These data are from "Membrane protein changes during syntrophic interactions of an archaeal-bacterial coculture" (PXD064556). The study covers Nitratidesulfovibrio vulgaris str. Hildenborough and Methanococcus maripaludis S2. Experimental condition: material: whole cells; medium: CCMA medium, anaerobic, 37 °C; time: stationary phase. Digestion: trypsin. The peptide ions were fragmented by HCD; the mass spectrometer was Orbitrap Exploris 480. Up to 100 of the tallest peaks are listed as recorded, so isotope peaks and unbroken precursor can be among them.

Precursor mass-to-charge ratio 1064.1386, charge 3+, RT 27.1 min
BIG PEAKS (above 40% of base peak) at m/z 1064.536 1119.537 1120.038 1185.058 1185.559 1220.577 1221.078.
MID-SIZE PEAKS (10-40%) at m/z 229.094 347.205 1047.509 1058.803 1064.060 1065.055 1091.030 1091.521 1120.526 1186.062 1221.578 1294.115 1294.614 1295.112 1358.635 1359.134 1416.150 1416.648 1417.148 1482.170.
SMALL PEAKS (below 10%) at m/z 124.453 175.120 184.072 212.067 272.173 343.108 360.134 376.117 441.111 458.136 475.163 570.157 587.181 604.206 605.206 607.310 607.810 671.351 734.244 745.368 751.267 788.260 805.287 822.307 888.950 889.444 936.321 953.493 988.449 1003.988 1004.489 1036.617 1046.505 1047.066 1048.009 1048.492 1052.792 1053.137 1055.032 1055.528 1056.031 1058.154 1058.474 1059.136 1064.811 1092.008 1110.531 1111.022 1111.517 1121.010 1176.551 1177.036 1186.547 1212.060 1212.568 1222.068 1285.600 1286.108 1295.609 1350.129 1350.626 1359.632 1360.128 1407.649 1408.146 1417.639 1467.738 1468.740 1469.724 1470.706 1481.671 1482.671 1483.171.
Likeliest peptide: NNMDEFAMGSSTENSAYKPTRNPWDTAR
Est. probability: 99%
Mods: none | Chemical formula: C133H200N40O48S2 | Mass error: +1.9 ppm | Explained intensity: 73% | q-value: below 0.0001 | Protein's organism: Nitratidesulfovibrio vulgaris | Precursor neutral mass: 3189.394 Da
What each peak is: 175.120 (y_1), 212.067 (b_2-NH3), 229.094 (b_2), 343.108 (b_3-NH3), 347.205 (y_3), 360.134 (b_3), 376.117 (internal MDE), 458.136 (b_4-NH3), 475.163 (b_4), 587.181 (b_5-NH3), 604.206 (b_5), 605.206 (b_5 isotope), 607.310 (y_10^2+), 607.810 (y_10^2+ isotope), 671.351 (y_11^2+), 734.244 (b_6-NH3), 745.368 (y_6), 751.267 (b_6), 805.287 (b_7-NH3), 822.307 (b_7), 888.950 (y_15^2+), 889.444 (y_15^2+ isotope), 936.321 (b_8-NH3), 1003.988 (y_17^2+), 1004.489 (y_17^2+ isotope), 1047.509 (y_18^2+), 1048.009 (y_18^2+ isotope), 1058.474 (precursor-NH3^3+), 1058.803 (precursor-NH3^3+ isotope), 1059.136 (precursor-NH3^3+ 2nd isotope), 1091.030 (y_19^2+), 1110.531 (y_20-H2O^2+), 1111.022 (y_20-NH3^2+), 1111.517 (y_20-NH3^2+ isotope), 1119.537 (y_20^2+), 1120.038 (y_20^2+ isotope), 1176.551 (y_21-NH3^2+), 1185.058 (y_21^2+), 1185.559 (y_21^2+ isotope), 1186.062 (y_21^2+ 2nd isotope), 1212.060 (y_22-NH3^2+), 1212.568 (y_22-NH3^2+ isotope), 1220.577 (y_22^2+), 1221.078 (y_22^2+ isotope), 1221.578 (y_22^2+ 2nd isotope), 1294.115 (y_23^2+), 1294.614 (y_23^2+ isotope), 1295.112 (y_23^2+ 2nd isotope), 1295.609 (y_23^2+ 3rd isotope), 1350.129 (y_24-NH3^2+), 1350.626 (y_24-NH3^2+ isotope), 1358.635 (y_24^2+), 1359.134 (y_24^2+ isotope), 1359.632 (y_24^2+ 2nd isotope), 1360.128 (y_24^2+ 3rd isotope), 1407.649 (y_25-NH3^2+), 1408.146 (y_25-NH3^2+ isotope), 1416.150 (y_25^2+), 1416.648 (y_25^2+ isotope), 1417.148 (y_25^2+ 2nd isotope), 1417.639 (y_25^2+ 3rd isotope), 1481.671 (y_26^2+), 1482.170 (y_26^2+ isotope), 1482.671 (y_26^2+ 2nd isotope), 1483.171 (y_26^2+ 3rd isotope)